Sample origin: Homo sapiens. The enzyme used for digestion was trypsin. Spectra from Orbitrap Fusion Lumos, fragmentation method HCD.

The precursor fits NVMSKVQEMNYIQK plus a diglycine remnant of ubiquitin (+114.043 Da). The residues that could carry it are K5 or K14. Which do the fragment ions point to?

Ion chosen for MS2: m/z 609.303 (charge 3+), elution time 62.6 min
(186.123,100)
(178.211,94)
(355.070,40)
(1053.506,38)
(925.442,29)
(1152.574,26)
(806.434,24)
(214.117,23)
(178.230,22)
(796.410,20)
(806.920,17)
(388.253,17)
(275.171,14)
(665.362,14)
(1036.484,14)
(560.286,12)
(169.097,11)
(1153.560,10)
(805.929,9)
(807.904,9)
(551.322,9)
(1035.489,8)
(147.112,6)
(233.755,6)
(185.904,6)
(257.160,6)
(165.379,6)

The modified site is K5, giving NVMSK(gg)VQEMNYIQK. Evidence: y7 at 925.442, y8 at 1053.506 and y9 at 1152.574. Fits K5. Does not fit K14.

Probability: 0.99
Peak identities: 147.11 y1, 186.12 a2, 214.12 b2, 257.16 y2-H2O, 275.17 y2, 388.25 y3, 551.32 y4, 560.29 internal VMSK(gg), 665.36 y5, 796.41 y6, 925.44 y7, 1035.49 y8-H2O, 1036.48 y8-NH3, 1053.51 y8, 1152.57 y9